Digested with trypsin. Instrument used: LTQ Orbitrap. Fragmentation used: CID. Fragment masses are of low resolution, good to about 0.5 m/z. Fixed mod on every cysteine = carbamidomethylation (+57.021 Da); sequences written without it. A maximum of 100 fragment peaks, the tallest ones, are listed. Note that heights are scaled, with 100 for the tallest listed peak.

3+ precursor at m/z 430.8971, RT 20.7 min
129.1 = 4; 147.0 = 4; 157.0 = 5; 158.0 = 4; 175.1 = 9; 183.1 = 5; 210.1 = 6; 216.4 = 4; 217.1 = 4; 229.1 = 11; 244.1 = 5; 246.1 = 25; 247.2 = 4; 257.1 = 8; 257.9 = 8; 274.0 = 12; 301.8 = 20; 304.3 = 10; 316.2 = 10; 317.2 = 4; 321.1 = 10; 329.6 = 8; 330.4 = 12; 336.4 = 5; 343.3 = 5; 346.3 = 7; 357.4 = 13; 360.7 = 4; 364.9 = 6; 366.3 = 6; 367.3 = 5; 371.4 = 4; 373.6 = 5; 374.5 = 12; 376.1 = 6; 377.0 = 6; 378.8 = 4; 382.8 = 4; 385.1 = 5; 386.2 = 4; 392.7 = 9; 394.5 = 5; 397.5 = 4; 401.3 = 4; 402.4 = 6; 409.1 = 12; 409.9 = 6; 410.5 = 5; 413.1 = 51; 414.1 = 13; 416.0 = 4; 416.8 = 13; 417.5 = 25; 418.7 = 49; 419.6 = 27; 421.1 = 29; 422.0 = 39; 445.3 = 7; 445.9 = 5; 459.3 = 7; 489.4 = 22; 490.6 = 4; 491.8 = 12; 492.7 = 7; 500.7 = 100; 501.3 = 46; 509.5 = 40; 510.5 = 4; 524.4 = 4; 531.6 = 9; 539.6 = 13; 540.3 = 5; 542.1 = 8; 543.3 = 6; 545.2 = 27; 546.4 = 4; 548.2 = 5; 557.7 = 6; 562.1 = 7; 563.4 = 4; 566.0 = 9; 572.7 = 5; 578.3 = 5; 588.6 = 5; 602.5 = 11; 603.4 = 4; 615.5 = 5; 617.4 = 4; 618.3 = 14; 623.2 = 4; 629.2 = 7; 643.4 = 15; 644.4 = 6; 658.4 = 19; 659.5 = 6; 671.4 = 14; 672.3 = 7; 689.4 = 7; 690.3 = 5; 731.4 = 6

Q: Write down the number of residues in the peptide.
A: Its length is 11 residues.

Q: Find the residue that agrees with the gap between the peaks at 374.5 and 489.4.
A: The step is 114.9; aspartate (D) has residue mass 115.0 and matches it.

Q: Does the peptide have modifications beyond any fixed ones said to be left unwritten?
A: Nope.

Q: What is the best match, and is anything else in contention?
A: CLQGTELDVKK [99%]

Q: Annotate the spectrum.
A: 246.1 = a2+ | 274.0 = b2+ | 301.8 = y5++ | 374.5 = y3+ | 392.7 = b7-H2O++ | 416.8 = y7++ | 489.4 = y4+ | 509.5 = y9++ | 566.0 = y10++ | 602.5 = y5+ | 603.4 = y5+ 13C | 731.4 = y6+

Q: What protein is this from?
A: Importin subunit alpha (Tb06.5F5.40, Q583S0), residues 386 to 396.